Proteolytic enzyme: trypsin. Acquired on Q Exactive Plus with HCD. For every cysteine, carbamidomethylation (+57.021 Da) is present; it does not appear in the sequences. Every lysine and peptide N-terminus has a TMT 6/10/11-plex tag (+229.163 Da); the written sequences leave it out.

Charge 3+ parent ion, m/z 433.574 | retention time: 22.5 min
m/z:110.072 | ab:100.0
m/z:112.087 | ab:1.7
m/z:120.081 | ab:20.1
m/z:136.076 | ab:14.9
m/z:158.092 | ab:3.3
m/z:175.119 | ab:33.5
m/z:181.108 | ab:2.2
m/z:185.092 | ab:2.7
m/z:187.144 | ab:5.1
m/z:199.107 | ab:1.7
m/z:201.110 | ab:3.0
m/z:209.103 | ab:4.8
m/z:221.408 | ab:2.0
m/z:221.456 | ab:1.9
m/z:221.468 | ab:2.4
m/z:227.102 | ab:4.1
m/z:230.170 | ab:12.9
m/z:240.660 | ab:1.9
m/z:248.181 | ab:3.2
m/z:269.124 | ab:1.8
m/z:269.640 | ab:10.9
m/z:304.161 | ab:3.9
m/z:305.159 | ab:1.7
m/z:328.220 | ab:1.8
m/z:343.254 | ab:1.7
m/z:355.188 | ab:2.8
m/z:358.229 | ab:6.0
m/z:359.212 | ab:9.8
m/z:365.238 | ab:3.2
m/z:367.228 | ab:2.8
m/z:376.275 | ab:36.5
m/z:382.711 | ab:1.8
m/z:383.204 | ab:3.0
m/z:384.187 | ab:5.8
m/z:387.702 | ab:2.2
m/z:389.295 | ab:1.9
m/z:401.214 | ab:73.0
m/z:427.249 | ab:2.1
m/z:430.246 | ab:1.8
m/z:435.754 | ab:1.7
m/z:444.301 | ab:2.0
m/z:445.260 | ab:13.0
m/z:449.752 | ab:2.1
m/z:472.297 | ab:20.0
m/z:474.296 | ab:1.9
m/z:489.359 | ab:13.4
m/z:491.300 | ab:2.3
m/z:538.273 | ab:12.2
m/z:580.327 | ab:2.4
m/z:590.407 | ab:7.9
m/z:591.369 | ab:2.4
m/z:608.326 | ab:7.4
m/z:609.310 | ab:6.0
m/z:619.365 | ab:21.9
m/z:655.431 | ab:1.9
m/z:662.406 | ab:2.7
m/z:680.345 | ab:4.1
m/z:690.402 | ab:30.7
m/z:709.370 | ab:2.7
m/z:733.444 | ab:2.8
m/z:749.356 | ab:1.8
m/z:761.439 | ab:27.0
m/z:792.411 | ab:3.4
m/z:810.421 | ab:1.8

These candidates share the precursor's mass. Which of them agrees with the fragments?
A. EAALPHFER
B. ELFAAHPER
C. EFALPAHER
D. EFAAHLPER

ELFAAHPER, candidate B.

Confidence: 99%
Fragment annotation: 110.072 -> imm(H), 112.087 -> imm(R-17), 120.081 -> imm(F), 158.092 -> y1-17, 175.119 -> y1, 181.108 -> AH-28 internal, 199.107 -> PE-28 internal, 201.110 -> y3^2, 209.103 -> AH internal, 227.102 -> PE internal, 230.170 -> tag ion, 269.640 -> y4^2, 304.161 -> y2, 305.159 -> y5^2, 359.212 -> b1, 383.204 -> y3-18, 384.187 -> y3-17, 401.214 -> y3, 444.301 -> a2, 449.752 -> b6^2, 472.297 -> b2, 538.273 -> y4, 591.369 -> a3, 609.310 -> y5, 619.365 -> b3, 662.406 -> a4, 680.345 -> y6, 690.402 -> b4, 733.444 -> a5, 761.439 -> b5
Likely interfering peptide: QSYTTIK, 3+, precursor 433.60. Ions: 376.275 -> y1, 445.260 -> b2, 489.359 -> y2, 590.407 -> y3, 608.326 -> b3, 709.370 -> b4, 810.421 -> b5